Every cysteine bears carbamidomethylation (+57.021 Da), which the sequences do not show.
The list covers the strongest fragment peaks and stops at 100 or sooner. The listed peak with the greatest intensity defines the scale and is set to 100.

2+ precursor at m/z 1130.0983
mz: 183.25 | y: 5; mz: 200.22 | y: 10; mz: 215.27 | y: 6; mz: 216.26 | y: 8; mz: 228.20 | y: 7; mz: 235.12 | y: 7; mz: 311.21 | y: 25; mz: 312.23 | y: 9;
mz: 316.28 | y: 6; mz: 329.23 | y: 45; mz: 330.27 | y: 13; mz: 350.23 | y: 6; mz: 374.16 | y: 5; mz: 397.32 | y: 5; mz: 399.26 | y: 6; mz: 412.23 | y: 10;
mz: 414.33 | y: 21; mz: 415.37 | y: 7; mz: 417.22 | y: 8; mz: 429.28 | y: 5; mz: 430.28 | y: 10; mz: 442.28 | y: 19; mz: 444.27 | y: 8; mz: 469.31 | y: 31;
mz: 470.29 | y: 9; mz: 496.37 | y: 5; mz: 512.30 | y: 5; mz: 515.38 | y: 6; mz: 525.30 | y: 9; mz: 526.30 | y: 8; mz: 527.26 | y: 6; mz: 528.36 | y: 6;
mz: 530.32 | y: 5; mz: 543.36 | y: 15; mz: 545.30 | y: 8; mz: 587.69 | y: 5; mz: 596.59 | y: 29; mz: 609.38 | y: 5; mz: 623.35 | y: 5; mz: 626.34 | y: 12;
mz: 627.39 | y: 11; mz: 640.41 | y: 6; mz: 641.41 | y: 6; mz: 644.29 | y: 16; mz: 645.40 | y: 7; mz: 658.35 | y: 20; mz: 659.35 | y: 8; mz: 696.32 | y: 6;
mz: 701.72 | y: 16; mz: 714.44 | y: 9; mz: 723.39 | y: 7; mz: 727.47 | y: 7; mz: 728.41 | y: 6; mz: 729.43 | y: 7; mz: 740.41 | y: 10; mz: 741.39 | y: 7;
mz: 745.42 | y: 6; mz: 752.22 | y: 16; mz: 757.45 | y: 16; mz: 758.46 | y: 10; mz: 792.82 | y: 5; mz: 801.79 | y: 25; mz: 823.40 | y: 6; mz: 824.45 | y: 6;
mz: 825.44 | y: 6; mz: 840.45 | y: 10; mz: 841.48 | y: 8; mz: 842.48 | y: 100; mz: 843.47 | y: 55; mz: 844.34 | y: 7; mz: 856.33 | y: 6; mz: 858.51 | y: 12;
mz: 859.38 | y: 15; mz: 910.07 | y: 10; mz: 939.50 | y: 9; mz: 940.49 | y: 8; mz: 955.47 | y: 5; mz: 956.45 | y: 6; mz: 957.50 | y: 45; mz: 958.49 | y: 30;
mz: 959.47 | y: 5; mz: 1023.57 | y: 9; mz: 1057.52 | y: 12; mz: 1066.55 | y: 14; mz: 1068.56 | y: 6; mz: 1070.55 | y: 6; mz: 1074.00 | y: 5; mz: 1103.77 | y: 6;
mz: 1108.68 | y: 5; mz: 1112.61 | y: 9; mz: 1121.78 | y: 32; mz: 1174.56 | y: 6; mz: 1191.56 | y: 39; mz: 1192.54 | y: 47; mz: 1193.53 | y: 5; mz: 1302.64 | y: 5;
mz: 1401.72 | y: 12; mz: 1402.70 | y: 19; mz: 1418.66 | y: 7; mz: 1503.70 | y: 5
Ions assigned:
  469.31 y4
  842.48 y7 +GCR
  957.50 y8 +N[Deamidated]
  1191.56 y10 +PH
  596.59 y10^2
  1401.72 y12 +PI
  701.72 y12^2
  752.22 y13^2 +T
  801.79 y14^2 +V
  215.27 b2 +IT
  329.23 b3 +N
  442.28 b4 +I
  543.36 b5 +T
  658.35 b6 +D
  757.45 b7 +V
  858.51 b8 +T
  955.47 b9 +P
  1068.56 b10 +I
  1302.64 b12 +PH
  824.45 y7-H2O
  939.50 y8-H2O
  1174.56 y10-NH3
  311.21 b3-H2O
  525.30 b5-H2O
  640.41 b6-H2O
  740.41 b7-NH3
  840.45 b8-H2O
  414.33 a4
  515.38 a5
  729.43 a7
  470.29 y4 iso1
  659.35 b6 iso1
  758.46 b7 iso1
  843.47 y7 iso1
  958.49 y8 iso1
Candidates, best first:
- ITNITDVTPIPHN[Deamidated]GCRPPKK: probable
- ITNITDVTPIPHNGCR[Deamidated]PPKK: outside chance
Calculated mass: 2258.1841 Da; Precursor mass error: -0.9 ppm; Intensity explained: 55%; Cleavages seen: 12 of 19; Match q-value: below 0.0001; Neutral mass: 2258.182 Da

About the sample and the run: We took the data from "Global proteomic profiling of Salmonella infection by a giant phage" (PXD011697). Source species: Salmonella phage SPN3US. Sample details: material: cells; medium: M9CA medium with glucose. Protease: trypsin. Acquisition was done on Orbitrap Fusion Lumos. Fragment tolerance: 0.5 m/z.